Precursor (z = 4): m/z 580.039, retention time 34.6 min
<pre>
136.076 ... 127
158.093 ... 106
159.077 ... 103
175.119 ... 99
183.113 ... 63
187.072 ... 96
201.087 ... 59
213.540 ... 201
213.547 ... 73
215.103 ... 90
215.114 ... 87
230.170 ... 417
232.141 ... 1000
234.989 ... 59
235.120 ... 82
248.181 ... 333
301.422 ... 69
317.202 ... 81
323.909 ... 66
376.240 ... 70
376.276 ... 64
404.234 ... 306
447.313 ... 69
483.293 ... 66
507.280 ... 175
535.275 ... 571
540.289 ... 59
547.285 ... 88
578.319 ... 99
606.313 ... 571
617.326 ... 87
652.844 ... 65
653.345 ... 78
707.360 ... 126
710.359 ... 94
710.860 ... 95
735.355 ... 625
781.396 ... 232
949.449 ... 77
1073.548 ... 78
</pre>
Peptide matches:
#1 [TMT6plex]-SSMAEVDAAM[Oxidation]AARPHSIDGR	0.99
Modified residues: a TMT 6/10/11-plex tag on the N-terminus and oxidation on M10
Bonds covered: 11 of 19
Protein match: Heterogeneous nuclear ribonucleoproteins A2/B1 (Hnrnpa2b1, O88569)
Residues: 70-89
Measured neutral mass: 2316.127 Da
Termini: one end was not made by the enzyme
Peak labels: 175.119 = y_1, 232.141 = y_2, 547.285 = y_5, 781.396 = y_7, 540.289 = y_10(2+), 317.202 = b_1, 404.234 = b_2, 535.275 = b_3, 606.313 = b_4, 735.355 = b_5, 949.449 = b_7, 158.093 = y_1-17, 215.114 = y_2-17, 376.240 = a_2, 507.280 = a_3, 578.319 = a_4, 707.360 = a_5, 159.077 = DA-28 internal, 187.072 = DA internal, 201.087 = AE internal, 215.103 = VD internal, 235.120 = PH internal, 230.170 = cleaved tag

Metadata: Taxonomy: Mus musculus. Experimental condition: run type: fraction series; material: hippocampus; time: 12 months of age; extract: RIPA-insoluble fraction (8 M urea, 2% SDS); tmt mix: wild type and N40K transgenic; fraction: 35. Proteolytic enzyme: trypsin. The measurements used Q Exactive HF as the mass spectrometer and HCD for fragmentation.